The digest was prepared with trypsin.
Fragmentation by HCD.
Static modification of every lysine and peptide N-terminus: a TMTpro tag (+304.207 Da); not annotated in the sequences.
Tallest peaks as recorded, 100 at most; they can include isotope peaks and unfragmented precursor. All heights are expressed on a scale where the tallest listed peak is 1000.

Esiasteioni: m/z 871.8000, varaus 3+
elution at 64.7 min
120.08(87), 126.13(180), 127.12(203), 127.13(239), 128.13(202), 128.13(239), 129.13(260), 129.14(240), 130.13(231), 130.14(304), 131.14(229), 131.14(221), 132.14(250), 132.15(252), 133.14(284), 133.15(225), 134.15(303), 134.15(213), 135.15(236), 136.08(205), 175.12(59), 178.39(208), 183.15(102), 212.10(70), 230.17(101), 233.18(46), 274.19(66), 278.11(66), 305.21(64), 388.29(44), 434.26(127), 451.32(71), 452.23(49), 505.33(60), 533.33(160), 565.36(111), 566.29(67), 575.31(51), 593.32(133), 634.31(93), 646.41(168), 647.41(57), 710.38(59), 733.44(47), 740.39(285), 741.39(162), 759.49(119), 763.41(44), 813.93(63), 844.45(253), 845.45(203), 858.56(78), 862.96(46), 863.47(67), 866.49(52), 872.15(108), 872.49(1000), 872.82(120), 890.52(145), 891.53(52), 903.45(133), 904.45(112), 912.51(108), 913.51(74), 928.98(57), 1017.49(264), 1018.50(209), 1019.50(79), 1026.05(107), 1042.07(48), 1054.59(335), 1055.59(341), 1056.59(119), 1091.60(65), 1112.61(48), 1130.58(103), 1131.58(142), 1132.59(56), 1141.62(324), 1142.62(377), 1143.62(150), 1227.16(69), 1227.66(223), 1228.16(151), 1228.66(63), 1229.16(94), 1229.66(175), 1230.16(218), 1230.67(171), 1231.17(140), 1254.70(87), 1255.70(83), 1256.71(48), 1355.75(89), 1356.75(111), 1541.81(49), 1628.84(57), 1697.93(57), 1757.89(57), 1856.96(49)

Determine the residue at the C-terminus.
Arginine, symbol R.

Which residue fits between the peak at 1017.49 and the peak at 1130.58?
The two peaks differ by 113.09; this matches leucine or isoleucine (L/I), residue mass 113.08.

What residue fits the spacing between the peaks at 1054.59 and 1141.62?
A difference of 87.03 is observed; it matches serine (S), residue mass 87.03.

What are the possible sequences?
SNSFYNLQTISPIPISGSEVR
Conf.: 0.99
Lower-ranked matches: none

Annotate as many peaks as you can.
120.08 F immonium, 126.13 tag reporter, 127.12 tag reporter, 127.13 tag reporter, 128.13 tag reporter, 128.13 tag reporter, 129.13 tag reporter, 129.14 tag reporter, 130.13 tag reporter, 130.14 tag reporter, 131.14 tag reporter, 131.14 tag reporter, 132.14 tag reporter, 132.15 tag reporter, 133.14 tag reporter, 133.15 tag reporter, 134.15 tag reporter, 134.15 tag reporter, 135.15 tag reporter, 136.08 Y immonium, 175.12 y1, 274.19 y2, 305.21 intact tag, 575.31 b3-H2O, 593.32 b3, 634.31 y6, 740.39 b4, 741.39 b4+i, 844.45 y8, 845.45 y8+i, 903.45 b5, 904.45 b5+i, 928.98 y17-NH3(2+), 1017.49 b6, 1018.50 b6+i, 1019.50 b6+2i, 1054.59 y10, 1055.59 y10+i, 1056.59 y10+2i, 1130.58 b7, 1131.58 b7+i, 1132.59 b7+2i, 1141.62 y11, 1142.62 y11+i, 1143.62 y11+2i, 1254.70 y12, 1255.70 y12+i, 1256.71 y12+2i, 1355.75 y13, 1356.75 y13+i, 1856.96 y17-NH3

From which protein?
Protein MLF3 (MLF3, P32047), residues 46 to 66.

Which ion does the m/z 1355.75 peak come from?
Ion y13 is the peak at m/z 1355.75: the last 13 residues (TISPIPISGSEVR), charge 1+.

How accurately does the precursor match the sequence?
The expected m/z is 871.7996, making the error +0.4 ppm.